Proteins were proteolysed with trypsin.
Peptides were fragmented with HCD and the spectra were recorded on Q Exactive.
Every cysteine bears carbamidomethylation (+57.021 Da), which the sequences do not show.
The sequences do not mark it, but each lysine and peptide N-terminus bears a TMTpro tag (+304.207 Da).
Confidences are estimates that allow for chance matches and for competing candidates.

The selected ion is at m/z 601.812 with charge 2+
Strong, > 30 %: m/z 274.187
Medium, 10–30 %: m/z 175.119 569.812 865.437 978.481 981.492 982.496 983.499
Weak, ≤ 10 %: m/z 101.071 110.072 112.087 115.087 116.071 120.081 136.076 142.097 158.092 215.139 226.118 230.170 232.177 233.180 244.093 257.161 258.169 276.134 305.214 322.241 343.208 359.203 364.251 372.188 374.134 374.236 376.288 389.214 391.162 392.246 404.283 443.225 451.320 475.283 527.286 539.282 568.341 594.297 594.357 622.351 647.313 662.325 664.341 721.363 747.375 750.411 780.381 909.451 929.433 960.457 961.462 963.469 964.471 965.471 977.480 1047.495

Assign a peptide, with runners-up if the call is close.
SM(+15.99)FQDVR
Est. probability: 98%

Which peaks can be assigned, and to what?
101.07: immonium Q, 112.09: immonium R-NH3, 120.08: immonium F, 158.09: y(1)-NH3, 175.12: y(1), 244.09: int. QD, 257.16: y(2)-NH3, 274.19: y(2), 276.13: int. FQ, 305.21: cleaved tag, 364.25: a(1), 372.19: y(3)-NH3, 389.21: y(3), 391.16: int. FQD, 392.25: b(1), 475.28: b(2)-CH4SO, 539.28: b(2), 569.81: p-CH4SO++, 622.35: b(3)-CH4SO, 647.31: y(5)-NH3, 664.34: y(5), 747.38: y(6)-CH4SO, 750.41: b(4)-CH4SO, 865.44: b(5)-CH4SO, 929.43: b(5)